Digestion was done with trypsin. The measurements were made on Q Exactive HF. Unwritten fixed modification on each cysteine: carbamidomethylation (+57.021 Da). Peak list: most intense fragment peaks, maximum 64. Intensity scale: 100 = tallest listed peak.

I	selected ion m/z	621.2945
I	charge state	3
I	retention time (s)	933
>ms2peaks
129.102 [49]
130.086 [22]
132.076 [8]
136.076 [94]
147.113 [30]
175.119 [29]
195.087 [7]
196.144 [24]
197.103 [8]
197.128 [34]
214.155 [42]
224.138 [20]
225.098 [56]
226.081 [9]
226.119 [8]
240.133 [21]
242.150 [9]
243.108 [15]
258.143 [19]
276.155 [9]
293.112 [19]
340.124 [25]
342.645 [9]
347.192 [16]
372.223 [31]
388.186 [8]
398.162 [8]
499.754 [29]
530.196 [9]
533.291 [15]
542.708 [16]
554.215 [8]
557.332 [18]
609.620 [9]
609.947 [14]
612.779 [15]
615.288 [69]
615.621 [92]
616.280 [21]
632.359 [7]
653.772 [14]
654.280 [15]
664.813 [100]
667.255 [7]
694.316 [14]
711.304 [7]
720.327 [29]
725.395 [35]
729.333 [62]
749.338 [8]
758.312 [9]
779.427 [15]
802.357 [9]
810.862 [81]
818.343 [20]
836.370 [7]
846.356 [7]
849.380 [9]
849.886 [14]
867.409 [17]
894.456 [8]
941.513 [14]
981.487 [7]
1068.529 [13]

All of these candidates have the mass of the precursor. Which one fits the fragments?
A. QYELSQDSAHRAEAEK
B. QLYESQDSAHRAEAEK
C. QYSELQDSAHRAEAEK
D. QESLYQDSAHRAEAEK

B, QLYESQDSAHRAEAEK.

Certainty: confident
Marked peaks:
  129.10 y1-H2O
  130.09 y1-NH3
  136.08 immonium Y
  147.11 y1
  214.16 a2
  224.14 b2-H2O
  242.15 b2
  258.14 y2-H2O
  276.16 y2
  293.11 int(YE)
  347.19 y3
  388.19 b3-NH3
  499.75 y9 2+
  612.78 y11-NH3 2+
  615.29 precursor-H2O 3+
  615.62 precursor-NH3 3+
  664.81 y12 2+
  720.33 y13-H2O 2+
  729.33 y13 2+
  749.34 b6
  802.36 y14-NH3 2+
  810.86 y14 2+
  846.36 b7-H2O
  849.38 b15-H2O 2+
  849.89 b15-H2O 2+ isotope
  867.41 y15 2+